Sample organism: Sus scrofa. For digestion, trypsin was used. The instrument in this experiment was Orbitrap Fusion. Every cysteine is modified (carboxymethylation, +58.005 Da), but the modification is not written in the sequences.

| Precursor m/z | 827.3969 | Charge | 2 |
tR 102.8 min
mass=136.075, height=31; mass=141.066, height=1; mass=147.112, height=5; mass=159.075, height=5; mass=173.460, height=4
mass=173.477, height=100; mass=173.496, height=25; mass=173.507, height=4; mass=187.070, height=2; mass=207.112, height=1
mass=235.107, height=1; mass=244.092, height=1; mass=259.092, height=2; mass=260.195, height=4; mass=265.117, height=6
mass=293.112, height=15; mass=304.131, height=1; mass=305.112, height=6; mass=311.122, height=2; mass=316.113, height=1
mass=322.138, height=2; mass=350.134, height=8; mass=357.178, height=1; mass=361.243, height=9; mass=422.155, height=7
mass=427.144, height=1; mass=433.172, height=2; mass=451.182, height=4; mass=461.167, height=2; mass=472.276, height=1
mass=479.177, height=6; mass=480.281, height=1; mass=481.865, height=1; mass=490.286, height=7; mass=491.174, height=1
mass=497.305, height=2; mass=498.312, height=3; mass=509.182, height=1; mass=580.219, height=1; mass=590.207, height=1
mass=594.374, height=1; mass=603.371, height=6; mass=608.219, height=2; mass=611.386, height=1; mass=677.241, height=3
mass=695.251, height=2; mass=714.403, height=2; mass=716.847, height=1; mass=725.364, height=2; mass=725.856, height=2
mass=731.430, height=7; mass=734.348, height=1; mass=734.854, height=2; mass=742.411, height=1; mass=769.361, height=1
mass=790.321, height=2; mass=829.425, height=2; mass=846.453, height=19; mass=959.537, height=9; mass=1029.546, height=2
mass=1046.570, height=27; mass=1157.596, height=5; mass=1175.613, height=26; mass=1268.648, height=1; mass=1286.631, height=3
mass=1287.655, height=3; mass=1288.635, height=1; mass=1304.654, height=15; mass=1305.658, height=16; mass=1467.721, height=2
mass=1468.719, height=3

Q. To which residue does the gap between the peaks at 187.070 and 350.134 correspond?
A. Gap of 163.064 observed, consistent with residue mass 163.063 for tyrosine (Y).

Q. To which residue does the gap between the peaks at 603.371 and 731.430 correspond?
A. A residue mass of 128.059, that of glutamine (Q), matches the observed gap of 128.059.

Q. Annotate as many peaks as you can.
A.
- 147.112: y1
- 260.195: y2
- 361.243: y3
- 490.286: y4
- 603.371: y5
- 731.430: y6
- 846.453: y7
- 959.537: y8
- 1046.570: y9
- 1175.613: y10
- 1304.654: y11
- 1467.721: y12
- 187.070: b2
- 350.134: b3
- 479.177: b4
- 608.219: b5
- 695.251: b6
- 472.276: y4-H2O
- 714.403: y6-NH3
- 829.425: y7-NH3
- 1029.546: y9-NH3
- 1157.596: y10-H2O
- 725.364: y12-H2O++
- 725.856: y12-NH3++
- 461.167: b4-H2O
- 590.207: b5-H2O
- 677.241: b6-H2O
- 790.321: b7-H2O
- 159.075: a2
- 322.138: a3
- 451.182: a4
- 207.112: internal-AY-CO
- 235.107: internal-AY
- 244.092: internal-DQ
- 259.092: internal-EE
- 265.117: internal-YE-CO
- 293.112: internal-YE
- 357.178: internal-LDQ
- 422.155: internal-YEE
- 136.075: imm. Y
- 1305.658: y11 isotope

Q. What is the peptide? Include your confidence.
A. N[+0.9840]AYEESLDQLETLK
Est. probability: 0.99
Alternatives: nothing close

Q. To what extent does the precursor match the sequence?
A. Computed m/z 827.3963, giving +0.7 ppm error.

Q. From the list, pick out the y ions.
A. y1, y2, y3, y4, y5, y6, y7, y8, y9, y10, y11 and y12.